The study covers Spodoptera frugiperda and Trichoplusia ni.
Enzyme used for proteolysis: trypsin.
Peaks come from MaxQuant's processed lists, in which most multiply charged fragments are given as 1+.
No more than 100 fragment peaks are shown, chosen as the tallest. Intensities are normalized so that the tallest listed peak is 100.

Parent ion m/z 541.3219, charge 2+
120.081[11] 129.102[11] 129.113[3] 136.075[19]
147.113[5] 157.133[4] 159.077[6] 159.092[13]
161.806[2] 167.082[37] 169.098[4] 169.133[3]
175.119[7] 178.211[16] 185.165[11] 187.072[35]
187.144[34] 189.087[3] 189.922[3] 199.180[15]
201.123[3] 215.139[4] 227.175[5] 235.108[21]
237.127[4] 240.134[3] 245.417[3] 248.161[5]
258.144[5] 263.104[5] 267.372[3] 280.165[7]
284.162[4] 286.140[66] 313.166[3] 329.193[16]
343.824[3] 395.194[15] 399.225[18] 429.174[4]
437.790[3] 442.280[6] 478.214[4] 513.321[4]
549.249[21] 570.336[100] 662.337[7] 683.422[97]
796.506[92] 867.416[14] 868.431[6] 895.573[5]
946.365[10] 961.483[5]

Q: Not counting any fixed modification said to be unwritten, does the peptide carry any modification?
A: No modification to report.

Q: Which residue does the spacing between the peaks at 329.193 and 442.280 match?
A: The distance between the peaks is 113.087, which fits the residue mass of leucine or isoleucine (L/I), 113.084.

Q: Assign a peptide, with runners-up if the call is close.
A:
1. DAVIIGAIGPR (confidence 0.99)

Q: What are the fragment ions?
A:
| m/z | ion |
|---|---|
| 570.336 | y6 |
| 683.422 | y7 |
| 796.506 | y8 |
| 286.140 | b3 |
| 187.072 | b2 |
| 399.225 | b4 |
| 329.193 | y3 |
| 199.180 | internal II-CO |
| 175.119 | y1 |
| 442.280 | y4 |
| 159.077 | a2 |
| 895.573 | y9 |
| 258.144 | a3 |
| 227.175 | internal II |
| 513.321 | y5 |
| 129.113 | imm(R) |

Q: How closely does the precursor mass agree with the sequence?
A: m/z calculated: 541.3218. Resulting error: +0.1 ppm.

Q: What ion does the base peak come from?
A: The signal at m/z 570.336 is annotated y6: the last 6 residues (GAIGPR), charge 1+.